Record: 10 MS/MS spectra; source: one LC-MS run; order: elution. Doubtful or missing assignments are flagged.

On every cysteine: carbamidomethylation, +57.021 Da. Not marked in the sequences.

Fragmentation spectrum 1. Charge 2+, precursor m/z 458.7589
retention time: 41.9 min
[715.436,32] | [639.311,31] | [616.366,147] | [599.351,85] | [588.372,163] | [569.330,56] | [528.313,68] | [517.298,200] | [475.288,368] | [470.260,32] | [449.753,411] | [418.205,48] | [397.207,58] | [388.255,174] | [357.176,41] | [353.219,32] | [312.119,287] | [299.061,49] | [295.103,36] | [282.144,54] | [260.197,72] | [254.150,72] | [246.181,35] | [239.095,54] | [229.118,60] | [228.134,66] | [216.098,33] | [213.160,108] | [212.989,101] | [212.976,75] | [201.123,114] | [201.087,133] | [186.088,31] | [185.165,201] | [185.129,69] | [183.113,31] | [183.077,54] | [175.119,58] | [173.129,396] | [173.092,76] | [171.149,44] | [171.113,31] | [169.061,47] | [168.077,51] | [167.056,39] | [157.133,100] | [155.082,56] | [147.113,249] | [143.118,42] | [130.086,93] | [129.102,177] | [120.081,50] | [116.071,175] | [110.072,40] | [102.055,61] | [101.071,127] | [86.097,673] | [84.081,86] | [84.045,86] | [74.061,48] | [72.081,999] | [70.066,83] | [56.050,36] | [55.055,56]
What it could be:
- QGE(me)LSGALK, probability 90%
Modified residues: methylation on E3
Monoisotopic mass: 915.5025 Da
Error: +0.8 ppm
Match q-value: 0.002
From protein: cytochrome-b5 reductase (CNAG_05462, J9VWT4)
Protein positions: 332-340
Neutral mass: 915.503 Da
Order taken from the database: Q1-G2, G6-A7
Peak labels:
imm. Q-NH3	84.045
imm. K-NH3	84.081
imm. L/I	86.097
a1+	101.071
y1-H2O+	129.102
y1-NH3+	130.086
y1+	147.113
b2-H2O+	168.077
b2-NH3+	169.061
b2+	186.088
internal SGA	216.098
y2+	260.197
b3-NH3+	312.119
y4+	388.255
p-H2O++	449.753
y5+	475.288
y6+	588.372
b7-H2O+	639.311

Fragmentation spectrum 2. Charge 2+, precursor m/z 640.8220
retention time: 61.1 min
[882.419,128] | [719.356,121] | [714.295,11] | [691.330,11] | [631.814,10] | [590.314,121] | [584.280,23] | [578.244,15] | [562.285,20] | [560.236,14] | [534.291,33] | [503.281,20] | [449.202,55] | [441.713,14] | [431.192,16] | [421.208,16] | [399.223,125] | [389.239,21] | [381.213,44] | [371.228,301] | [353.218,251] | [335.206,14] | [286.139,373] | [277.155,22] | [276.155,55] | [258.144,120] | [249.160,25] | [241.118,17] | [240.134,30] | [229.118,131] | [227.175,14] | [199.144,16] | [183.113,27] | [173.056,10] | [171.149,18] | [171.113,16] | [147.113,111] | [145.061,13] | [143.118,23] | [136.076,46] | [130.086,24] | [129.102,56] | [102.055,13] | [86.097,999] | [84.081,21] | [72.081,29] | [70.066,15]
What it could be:
- LN(deam)GIYESNLEK, probability 99%
Modified residues: deamidation on N2
Monoisotopic mass: 1279.6296 Da
Error: -0.1 ppm
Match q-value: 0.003
From protein: Glutathione reductase (CNAG_02399, J9VS68)
Protein positions: 111-121
Neutral mass: 1279.629 Da
Order taken from the database: none
Peak labels:
imm. K-NH3	84.081
imm. L/I	86.097
imm. E	102.055
y1-H2O+	129.102
y1-NH3+	130.086
imm. Y	136.076
internal GI-CO	143.118
internal N(deam)G-CO	145.061
y1+	147.113
internal GI	171.113
internal N(deam)G	173.056
b2+	229.118
internal IY-CO	249.160
a3+	258.144
y2+	276.155
internal IY	277.155
b3+	286.139
y3-H2O+	371.228
b4-H2O+	381.213
y3+	389.239
b4+	399.223
y7++	441.713
internal N(deam)GIY	449.202
y4+	503.281
a5+	534.291
b5+	562.285
y10++	584.280
y5+	590.314
p-H2O++	631.814
b6+	691.330
y6+	719.356
y7+	882.419

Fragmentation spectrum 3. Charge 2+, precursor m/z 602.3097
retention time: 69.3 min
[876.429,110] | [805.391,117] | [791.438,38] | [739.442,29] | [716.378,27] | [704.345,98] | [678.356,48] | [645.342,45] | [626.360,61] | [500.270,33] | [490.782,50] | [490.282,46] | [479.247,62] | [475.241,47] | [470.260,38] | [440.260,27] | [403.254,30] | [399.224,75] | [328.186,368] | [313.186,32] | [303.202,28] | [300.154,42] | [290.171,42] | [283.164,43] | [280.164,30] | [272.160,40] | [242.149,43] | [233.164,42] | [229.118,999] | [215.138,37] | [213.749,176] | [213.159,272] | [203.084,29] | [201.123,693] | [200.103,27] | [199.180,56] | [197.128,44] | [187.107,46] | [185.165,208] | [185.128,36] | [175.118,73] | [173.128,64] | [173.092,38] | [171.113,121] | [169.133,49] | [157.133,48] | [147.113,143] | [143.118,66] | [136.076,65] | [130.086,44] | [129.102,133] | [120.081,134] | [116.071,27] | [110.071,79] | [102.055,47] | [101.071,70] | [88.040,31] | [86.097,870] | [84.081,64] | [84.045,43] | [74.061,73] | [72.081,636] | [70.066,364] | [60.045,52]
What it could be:
- DLVATGDEIE(me)K, probability 90%
Modified residues: methylation on E10
Monoisotopic mass: 1202.6030 Da
Error: +1.5 ppm
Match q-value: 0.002
From protein: Homoserine dehydrogenase (CNAG_04776, J9VVM7)
Protein positions: 164-174
Neutral mass: 1202.605 Da
Order taken from the database: D1-L2, G6-E8
Peak labels:
imm. V	72.081
imm. T	74.061
imm. E-H2O	84.045
imm. K-NH3	84.081
imm. L/I	86.097
a1+	88.040
imm. E	102.055
y1-H2O+	129.102
y1-NH3+	130.086
internal VA-CO	143.118
y1+	147.113
internal VA	171.113
internal AT	173.092
internal LV-CO	185.165
a2+	201.123
internal LV	213.159
b2+	229.118
y2-H2O+	272.160
y2+	290.171
b3+	328.186
b4+	399.224
y3+	403.254
y9-H2O++	479.247
b5+	500.270
y6+	704.345
y7+	805.391
y8+	876.429

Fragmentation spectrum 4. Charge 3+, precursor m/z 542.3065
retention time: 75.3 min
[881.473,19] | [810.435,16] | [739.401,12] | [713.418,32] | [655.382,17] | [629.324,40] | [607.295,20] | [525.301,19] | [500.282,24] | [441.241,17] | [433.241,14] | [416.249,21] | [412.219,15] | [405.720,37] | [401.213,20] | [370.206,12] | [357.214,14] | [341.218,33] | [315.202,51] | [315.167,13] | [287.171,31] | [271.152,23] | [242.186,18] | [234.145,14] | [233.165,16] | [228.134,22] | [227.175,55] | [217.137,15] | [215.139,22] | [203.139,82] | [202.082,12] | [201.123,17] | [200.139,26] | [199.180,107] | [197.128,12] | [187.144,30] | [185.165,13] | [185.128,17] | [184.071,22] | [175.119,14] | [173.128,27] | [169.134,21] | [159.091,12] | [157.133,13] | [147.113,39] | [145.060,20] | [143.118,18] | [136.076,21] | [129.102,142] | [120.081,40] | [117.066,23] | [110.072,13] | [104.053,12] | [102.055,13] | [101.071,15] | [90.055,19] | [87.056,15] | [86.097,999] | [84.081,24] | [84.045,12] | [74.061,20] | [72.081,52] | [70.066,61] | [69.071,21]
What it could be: none found
Neutral mass: 1623.898 Da

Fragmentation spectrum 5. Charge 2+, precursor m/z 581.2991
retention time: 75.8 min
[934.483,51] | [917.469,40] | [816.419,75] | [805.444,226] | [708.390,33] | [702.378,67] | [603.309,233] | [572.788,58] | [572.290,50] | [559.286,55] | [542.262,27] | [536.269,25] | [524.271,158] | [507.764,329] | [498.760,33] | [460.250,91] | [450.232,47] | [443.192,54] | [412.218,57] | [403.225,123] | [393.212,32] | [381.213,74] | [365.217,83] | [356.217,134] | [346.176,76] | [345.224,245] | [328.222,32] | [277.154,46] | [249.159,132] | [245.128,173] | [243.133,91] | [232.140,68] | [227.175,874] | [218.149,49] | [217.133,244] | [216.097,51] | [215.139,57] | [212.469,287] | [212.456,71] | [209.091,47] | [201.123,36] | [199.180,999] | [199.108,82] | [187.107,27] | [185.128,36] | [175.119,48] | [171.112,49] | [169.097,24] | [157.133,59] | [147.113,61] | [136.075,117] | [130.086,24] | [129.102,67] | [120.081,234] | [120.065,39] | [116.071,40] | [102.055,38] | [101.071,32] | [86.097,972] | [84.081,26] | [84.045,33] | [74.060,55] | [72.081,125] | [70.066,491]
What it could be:
- FPTNVE(me)DIGR, probability 90%
Modified residues: methylation on E6
Monoisotopic mass: 1160.5826 Da
Error: +0.9 ppm
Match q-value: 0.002
From protein: dTDP-4-dehydrorhamnose reductase (CNAG_03725, J9VII7)
Protein positions: 201-210
Neutral mass: 1160.584 Da
Order taken from the database: none
Peak labels:
imm. P	70.066
imm. V	72.081
imm. T	74.060
imm. L/I	86.097
imm. F	120.081
internal IG	171.112
y1+	175.119
internal PT	199.108
internal VE(me)-CO	215.139
internal TN	216.097
a2+	217.133
y2+	232.140
internal VE(me)	243.133
b2+	245.128
y3+	345.224
b3+	346.176
internal PTNV	412.218
b4-NH3+	443.192
y8-H2O++	450.232
y4+	460.250
y9-H2O++	498.760
y9++	507.764
b5-NH3+	542.262
b5+	559.286
p-H2O++	572.290
p-NH3++	572.788
y5+	603.309
y6+	702.378
y7+	816.419
y8+	917.469

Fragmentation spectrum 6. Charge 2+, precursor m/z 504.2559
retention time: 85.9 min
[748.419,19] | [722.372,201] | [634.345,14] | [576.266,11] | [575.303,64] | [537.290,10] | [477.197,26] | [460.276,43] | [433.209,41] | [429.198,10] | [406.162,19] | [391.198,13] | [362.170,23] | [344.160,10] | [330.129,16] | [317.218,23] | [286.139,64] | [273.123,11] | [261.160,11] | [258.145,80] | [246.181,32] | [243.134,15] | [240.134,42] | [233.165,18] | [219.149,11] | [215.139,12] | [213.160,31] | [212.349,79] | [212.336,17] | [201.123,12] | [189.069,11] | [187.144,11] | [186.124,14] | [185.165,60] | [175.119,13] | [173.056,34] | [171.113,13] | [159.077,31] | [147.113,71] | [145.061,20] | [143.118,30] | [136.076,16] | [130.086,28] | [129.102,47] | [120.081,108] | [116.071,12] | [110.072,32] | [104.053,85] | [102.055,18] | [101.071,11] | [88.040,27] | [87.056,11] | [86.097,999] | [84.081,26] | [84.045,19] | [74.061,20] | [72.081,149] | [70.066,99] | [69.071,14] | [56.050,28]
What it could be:
- DGIFDE(me)AVK, probability 90%
Modified residues: methylation on E6
Monoisotopic mass: 1006.4971 Da
Error: +0.1 ppm
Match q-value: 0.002
From protein: D-lactaldehyde dehydrogenase (CNAG_02182, J9VN11)
Protein positions: 68-76
Neutral mass: 1006.497 Da
Order taken from the database: D1-G2
Peak labels:
imm. V	72.081
imm. K-NH3	84.081
imm. L/I	86.097
a1+	88.040
imm. F	120.081
y1-H2O+	129.102
y1-NH3+	130.086
internal GI-CO	143.118
a2+	145.061
y1+	147.113
internal GI	171.113
b2+	173.056
internal IF-CO	233.165
y2+	246.181
a3+	258.145
internal IF	261.160
b3+	286.139
y3+	317.218
internal DE(me)A	330.129
internal FDE(me)	406.162
internal DE(me)AV	429.198
b4+	433.209
y4+	460.276
internal FDE(me)A	477.197
y5+	575.303
y6+	722.372

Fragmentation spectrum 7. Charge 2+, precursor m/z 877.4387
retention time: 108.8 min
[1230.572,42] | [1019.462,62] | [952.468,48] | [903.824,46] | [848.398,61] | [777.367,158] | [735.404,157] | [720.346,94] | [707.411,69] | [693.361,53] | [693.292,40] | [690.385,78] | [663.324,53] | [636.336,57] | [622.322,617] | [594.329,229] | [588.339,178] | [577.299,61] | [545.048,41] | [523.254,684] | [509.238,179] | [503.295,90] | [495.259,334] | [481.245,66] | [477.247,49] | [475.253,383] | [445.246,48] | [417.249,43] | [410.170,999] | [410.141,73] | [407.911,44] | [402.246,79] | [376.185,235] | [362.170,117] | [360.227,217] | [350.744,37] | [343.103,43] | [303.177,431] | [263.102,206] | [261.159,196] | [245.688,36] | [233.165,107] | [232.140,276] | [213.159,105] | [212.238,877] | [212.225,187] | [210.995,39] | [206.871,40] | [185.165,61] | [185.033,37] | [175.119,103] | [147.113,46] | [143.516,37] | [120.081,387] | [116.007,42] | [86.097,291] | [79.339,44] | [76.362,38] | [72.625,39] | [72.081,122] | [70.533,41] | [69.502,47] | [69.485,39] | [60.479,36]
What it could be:
- FDFIVLGGGAGGCTVAGR, probability 99%
Modified residues: only the fixed ones
Monoisotopic mass: 1752.8617 Da
Error: +0.6 ppm
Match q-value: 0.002
From protein: Glucose-methanol-choline oxidoreductase (CNAG_05258, J9VS38)
Protein positions: 15-32
Neutral mass: 1752.863 Da
Order taken from the database: F1-D2
Peak labels:
imm. V	72.081
imm. L/I	86.097
imm. F	120.081
y1+	175.119
internal IV-CO	185.165
internal IV	213.159
y2+	232.140
internal FI-CO	233.165
internal FI	261.159
b2+	263.102
y3+	303.177
internal FIV	360.227
internal DFI	376.185
y4+	402.246
b3+	410.170
internal DFIV	475.253
a4+	495.259
y5+	503.295
b4+	523.254
a5+	594.329
b5+	622.322
y6+	663.324
a6+	707.411
y7+	720.346
b6+	735.404
y8+	777.367
y9+	848.398
y12+	1019.462

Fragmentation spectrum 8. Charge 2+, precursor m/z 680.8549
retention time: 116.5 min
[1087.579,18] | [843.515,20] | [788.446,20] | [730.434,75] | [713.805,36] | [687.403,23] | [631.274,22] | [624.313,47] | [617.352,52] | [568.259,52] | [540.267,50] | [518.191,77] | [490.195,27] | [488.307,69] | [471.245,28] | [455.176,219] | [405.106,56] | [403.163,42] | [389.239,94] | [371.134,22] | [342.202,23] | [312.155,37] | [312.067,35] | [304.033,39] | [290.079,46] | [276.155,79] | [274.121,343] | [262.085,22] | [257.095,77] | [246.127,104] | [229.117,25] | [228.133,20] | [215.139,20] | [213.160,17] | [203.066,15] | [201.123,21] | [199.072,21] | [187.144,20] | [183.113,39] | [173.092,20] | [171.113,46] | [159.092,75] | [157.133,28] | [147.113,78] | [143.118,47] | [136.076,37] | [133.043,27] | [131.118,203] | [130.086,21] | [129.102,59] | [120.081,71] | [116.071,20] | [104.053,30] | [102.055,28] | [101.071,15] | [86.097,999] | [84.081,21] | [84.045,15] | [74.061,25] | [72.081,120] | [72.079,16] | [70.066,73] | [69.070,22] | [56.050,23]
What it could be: unidentified
Neutral mass: 1359.695 Da

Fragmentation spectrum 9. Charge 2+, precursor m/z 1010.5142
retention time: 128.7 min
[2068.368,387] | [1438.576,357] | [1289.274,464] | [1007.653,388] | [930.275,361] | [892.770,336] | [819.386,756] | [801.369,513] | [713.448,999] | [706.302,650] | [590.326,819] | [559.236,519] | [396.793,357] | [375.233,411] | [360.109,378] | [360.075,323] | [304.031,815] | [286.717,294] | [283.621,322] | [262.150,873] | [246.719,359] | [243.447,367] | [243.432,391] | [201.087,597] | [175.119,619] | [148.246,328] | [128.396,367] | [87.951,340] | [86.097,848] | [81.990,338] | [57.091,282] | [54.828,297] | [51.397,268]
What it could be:
- GAAETEFLPWSQIGSALSR, probability 85%
Modified residues: none
Monoisotopic mass: 2019.0062 Da
Error: +3.8 ppm
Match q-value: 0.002
From protein: Aminopeptidase 2 (CNAG_04009, J9VLP9)
Protein positions: 740-758
Neutral mass: 2019.014 Da
Order taken from the database: G1-E6, P9-I13, G14-A16
Peak labels:
imm. L/I	86.097
y1+	175.119
y2+	262.150
y3+	375.233
b6+	559.236
y6+	590.326
b7+	706.302
b8-H2O+	801.369
b8+	819.386

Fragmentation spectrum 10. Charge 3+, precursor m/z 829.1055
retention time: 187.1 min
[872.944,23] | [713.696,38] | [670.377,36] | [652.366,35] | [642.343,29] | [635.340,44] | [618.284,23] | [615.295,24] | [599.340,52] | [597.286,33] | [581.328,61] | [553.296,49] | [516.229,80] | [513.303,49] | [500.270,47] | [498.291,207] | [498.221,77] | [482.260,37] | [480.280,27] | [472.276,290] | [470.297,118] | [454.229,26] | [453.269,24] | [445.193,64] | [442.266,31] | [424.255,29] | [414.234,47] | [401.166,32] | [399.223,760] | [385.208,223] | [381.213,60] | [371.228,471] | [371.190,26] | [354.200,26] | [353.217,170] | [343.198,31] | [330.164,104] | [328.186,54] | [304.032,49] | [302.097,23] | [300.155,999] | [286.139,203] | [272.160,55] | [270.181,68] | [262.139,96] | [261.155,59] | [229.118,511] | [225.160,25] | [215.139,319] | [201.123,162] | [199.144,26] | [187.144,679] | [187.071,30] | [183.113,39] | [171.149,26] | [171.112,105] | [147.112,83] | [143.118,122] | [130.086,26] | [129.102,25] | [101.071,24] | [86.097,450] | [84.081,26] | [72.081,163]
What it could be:
- LDAVVTAAGIVENFVAHE(me)YPIDK, probability 45%
- LDAVVTAAGIVE(me)NFVAHEYPIDK, probability 40%
From protein: D-arabinitol 2-dehydrogenase (CNAG_02925, J9VH84)
Protein positions: 187-209
Neutral mass: 2484.295 Da
Peak labels (top candidate):
imm. V	72.081
imm. K-NH3	84.081
imm. L/I	86.097
y1-H2O+	129.102
y1-NH3+	130.086
internal AV-CO	143.118
y1+	147.112
internal AV	171.112
internal VV-CO	171.149
internal DA	187.071
internal VV	199.144
a2+	201.123
b2+	229.118
y2+	262.139
internal AVV	270.181
a3+	272.160
internal DAV	286.139
b3+	300.155
internal VTAA	343.198
a4+	371.228
b4-H2O+	381.213
internal DAVV	385.208
b4+	399.223
a5+	470.297
y4+	472.276
b5-H2O+	480.280
b5+	498.291
b6-H2O+	581.328
b6+	599.340
y5+	635.340
b7-H2O+	652.366
b7+	670.377
y15++	872.944

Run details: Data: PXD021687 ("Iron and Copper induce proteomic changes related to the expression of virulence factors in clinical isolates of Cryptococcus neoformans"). The sample analysed here came from Cryptococcus neoformans VNI. Recorded for this sample: strain: clinical isolate 2807 (VNI); material: cytoplasmic protein extract of yeast cells; medium: minimal medium. Digestion enzyme: trypsin. Recorded on Q Exactive HF.